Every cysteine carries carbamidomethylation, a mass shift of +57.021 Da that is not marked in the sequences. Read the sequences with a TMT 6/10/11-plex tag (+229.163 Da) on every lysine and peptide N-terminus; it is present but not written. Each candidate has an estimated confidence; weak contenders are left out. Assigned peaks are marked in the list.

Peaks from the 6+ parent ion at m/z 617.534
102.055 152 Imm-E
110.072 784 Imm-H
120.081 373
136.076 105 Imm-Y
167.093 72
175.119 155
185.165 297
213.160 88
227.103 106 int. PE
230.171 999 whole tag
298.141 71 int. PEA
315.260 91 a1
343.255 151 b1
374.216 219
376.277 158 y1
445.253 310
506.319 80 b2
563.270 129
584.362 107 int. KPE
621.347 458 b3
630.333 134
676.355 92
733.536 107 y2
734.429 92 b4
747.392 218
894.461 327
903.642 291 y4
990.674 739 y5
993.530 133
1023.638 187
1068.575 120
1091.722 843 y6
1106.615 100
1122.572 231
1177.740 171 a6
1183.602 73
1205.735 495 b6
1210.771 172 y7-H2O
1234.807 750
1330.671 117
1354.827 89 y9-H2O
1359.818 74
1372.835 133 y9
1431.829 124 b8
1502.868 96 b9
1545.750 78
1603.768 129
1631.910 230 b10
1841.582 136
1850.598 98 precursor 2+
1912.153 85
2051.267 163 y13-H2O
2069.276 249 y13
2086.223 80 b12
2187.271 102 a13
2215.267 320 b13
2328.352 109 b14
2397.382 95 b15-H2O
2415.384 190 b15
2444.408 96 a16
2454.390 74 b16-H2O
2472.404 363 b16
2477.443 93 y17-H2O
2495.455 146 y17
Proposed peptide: IYDLNKPEAEPKEISGHTSGIKK
Estimated probability: 0.99
Not ruled out: none close
Intensity explained: 66% | Backbone bonds with an ion: 18 of 22 | Protein: Serine-threonine kinase receptor-associated protein (STRAP, Q9Y3F4) | Organism: Homo sapiens | Observed mass: 3699.160 Da

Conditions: The analysed material came from Homo sapiens. Conditions of this sample: strain: iPSC line with NKX2-1 GFP and SFTPC tdTomato reporters; material: iPSC-derived alveolar epithelial type 2 cells; genotype: doxycycline-inducible KRAS G12D in AAVS1; extract: whole proteome; tmt mix: doxycycline vs vehicle. Enzyme used for proteolysis: trypsin. Acquired on Q Exactive HF-X. The software merged each recognised isotope cluster into one peak at charge 1.